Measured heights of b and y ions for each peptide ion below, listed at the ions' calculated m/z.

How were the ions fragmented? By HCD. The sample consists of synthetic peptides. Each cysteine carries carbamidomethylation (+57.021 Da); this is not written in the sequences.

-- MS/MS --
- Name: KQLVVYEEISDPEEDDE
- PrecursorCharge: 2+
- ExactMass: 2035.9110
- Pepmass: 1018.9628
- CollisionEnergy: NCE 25
# Mass;I(rel);assignment
733.252;999;y6
1304.673;496;b11
568.382;338;b5
1102.614;269;b9
989.530;212;b8
469.313;204;b4
860.488;162;b7
1189.646;139;b10
848.279;134;y7
935.311;109;y8
731.445;105;b6
263.087;97;y2
1469.544;62;y12
507.157;59;y4
370.245;57;b3

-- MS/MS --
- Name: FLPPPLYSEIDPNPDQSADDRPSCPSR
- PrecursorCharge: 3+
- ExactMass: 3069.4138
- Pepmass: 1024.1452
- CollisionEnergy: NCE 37
# Mass;I(rel);assignment
899.892;999;y16++
688.305;191;y12++
703.319;132;y6
487.727;121;y8++
430.214;113;y7++
859.420;93;y7
974.447;81;y8
794.344;69;y14++
1121.985;65;y20++
957.406;63;y17++
1203.517;63;y21++
1308.585;55;y23++
175.119;50;y1
261.160;41;b2
1013.948;30;y18++
359.204;29;y3
1357.112;22;y24++
1260.059;21;y22++
1078.469;18;y19++
1798.777;16;y16
851.366;12;y15++
519.234;11;y4
624.275;11;y11++
1375.602;10;y12
606.266;9;y5
545.241;7;y9++
455.265;6;b4
745.818;6;y13++
580.759;6;y10++
358.213;5;b3
1247.543;5;y11
352.163;5;y6++
1405.638;4;y25++
1160.511;3;y10

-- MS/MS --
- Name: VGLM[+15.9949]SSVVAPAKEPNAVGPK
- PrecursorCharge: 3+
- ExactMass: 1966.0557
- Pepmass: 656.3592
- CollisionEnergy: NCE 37
# Mass;I(rel);assignment
682.388;999;y7
1107.616;774;y11
301.187;576;y3
147.113;452;y1
554.311;400;y11++
244.166;315;y2
157.097;279;b2
811.431;260;y8
1178.653;252;y12
939.526;243;y9
1010.563;223;y10
589.830;213;y12++
270.181;183;b3
400.255;177;y4
1277.721;175;y13
417.217;137;b4
470.267;137;y9++
690.349;117;b7
732.414;115;y15++
639.364;112;y13++
775.930;101;y16++
471.293;74;y5

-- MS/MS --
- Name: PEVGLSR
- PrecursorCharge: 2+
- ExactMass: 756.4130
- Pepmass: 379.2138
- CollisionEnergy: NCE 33
# Mass;I(rel);assignment
531.325;999;y5
660.367;870;y6
227.103;501;b2
432.257;492;y4
175.119;174;y1
262.151;57;y2
375.235;40;y3
326.171;32;b3

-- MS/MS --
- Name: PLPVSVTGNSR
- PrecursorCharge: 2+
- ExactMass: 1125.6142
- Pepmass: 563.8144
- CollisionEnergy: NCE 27
# Mass;I(rel);assignment
458.746;999;y9++
916.485;391;y9
211.144;219;b2
720.363;210;y7
534.263;72;y5
515.288;57;y10++
819.432;37;y8
433.215;35;y4
633.331;35;y6
407.265;19;b4
308.197;18;b3
494.297;8;b5
175.119;8;y1
1029.569;6;y10
376.194;5;y3
410.220;3;y8++
694.413;3;b7

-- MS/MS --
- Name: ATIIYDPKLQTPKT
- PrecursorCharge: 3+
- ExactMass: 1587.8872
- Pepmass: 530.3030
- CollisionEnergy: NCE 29
# Mass;I(rel);assignment
456.779;999;y8++
652.366;599;y11++
595.824;459;y10++
708.909;395;y12++
173.092;208;b2
912.551;185;y8
345.213;124;y3
514.293;85;y9++
687.404;81;y6
286.176;71;b3
1190.642;61;y10
1027.578;59;y9
759.432;52;y13++
446.261;48;y4
399.260;39;b4
574.320;31;y5
815.499;23;y7
408.253;20;y7++
248.160;19;y2
120.066;15;y1
677.350;6;b6
1303.726;6;y11
562.324;4;b5

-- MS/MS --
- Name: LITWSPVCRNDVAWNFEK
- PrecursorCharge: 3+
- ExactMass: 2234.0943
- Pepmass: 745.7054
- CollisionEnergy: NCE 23
# Mass;I(rel);assignment
1004.970;999;y16++
861.407;499;y14++
817.891;347;y13++
227.175;325;b2
954.446;295;y15++
328.223;118;b3
794.383;45;y6
1061.512;37;y17++
601.334;33;b5
723.346;32;y5
514.302;29;b4
893.452;26;y7
671.832;21;b11++
276.155;19;y2
849.925;16;b14++
721.366;8;b12++
719.830;8;y11++
147.113;7;y1
557.297;7;b9++

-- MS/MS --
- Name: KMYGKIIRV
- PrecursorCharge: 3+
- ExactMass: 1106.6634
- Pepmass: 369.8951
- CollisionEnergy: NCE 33
# Mass;I(rel);assignment
387.271;999;y3
500.355;881;y4
685.472;702;y6
274.187;198;y2
848.535;190;y7
424.771;147;y7++
628.450;138;y5
118.086;132;y1
608.323;90;b5
343.240;80;y6++
480.228;73;b4
490.292;58;y8++

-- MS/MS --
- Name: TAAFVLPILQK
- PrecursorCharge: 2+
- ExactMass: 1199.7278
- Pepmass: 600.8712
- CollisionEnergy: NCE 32
# Mass;I(rel);assignment
598.392;999;y5
173.092;781;b2
244.129;641;b3
711.476;585;y6
810.545;472;y7
957.613;254;y8
1028.650;233;y9
388.255;206;y3
391.198;152;b4
275.171;112;y2
490.266;68;b5
147.113;40;y1
501.340;28;y4
299.700;25;y5++
356.242;17;y6++
603.350;13;b6
1099.687;10;y10
479.310;5;y8++
700.403;4;b7
813.487;3;b8

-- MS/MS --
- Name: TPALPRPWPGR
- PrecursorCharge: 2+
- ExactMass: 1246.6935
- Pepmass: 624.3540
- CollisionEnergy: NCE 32
# Mass;I(rel);assignment
270.145;999;b3
175.119;875;y1
612.325;583;y5
573.830;492;y10++
1073.589;338;b10
199.108;335;b2
433.243;321;y7++
383.229;310;b4
329.193;224;y3
636.383;172;b6
865.479;171;y7
489.785;167;y8++
919.515;160;b8
525.304;128;y9++
768.426;59;y6
1049.600;53;y9
232.140;40;y2

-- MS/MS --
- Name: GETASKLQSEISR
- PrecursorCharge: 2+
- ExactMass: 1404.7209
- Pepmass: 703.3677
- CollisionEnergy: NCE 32
# Mass;I(rel);assignment
832.452;999;y7
719.368;622;y6
1047.579;578;y9
610.336;534;y11++
591.310;364;y5
960.547;317;y8
175.119;317;y1
524.293;283;y9++
288.119;263;b3
1118.616;214;y10
559.812;186;y10++
187.071;174;b2
687.367;154;b7
480.777;153;y8++
375.235;125;y3
1219.664;105;y11
262.151;95;y2
446.188;87;b5
359.156;87;b4
815.426;70;b8
504.278;62;y4
574.283;34;b6
674.857;31;y12++

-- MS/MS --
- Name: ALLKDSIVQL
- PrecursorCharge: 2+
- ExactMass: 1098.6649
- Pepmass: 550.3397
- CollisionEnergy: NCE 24
# Mass;I(rel);assignment
840.519;999;b8
741.451;746;b7
260.160;489;y2
484.792;290;b9++
420.763;208;b8++
968.578;189;b9
185.128;169;b2
915.551;152;y8
359.229;108;y3
132.102;106;y1
802.467;67;y7
541.334;61;b5
628.366;47;b6
298.213;40;b3
371.229;29;b7++
426.307;14;b4
458.279;11;y8++

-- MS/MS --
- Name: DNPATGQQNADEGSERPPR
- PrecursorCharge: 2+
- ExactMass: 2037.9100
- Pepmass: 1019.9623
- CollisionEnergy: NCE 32
# Mass;I(rel);assignment
962.449;999;y18++
927.464;380;y8
369.224;310;y3
905.427;202;y17++
525.326;165;y4
798.422;109;y7
770.859;83;y14++
1112.460;69;b11
1670.700;68;b16
398.167;56;b4
327.130;54;b3
230.077;52;b2
499.215;51;b5
175.119;47;y1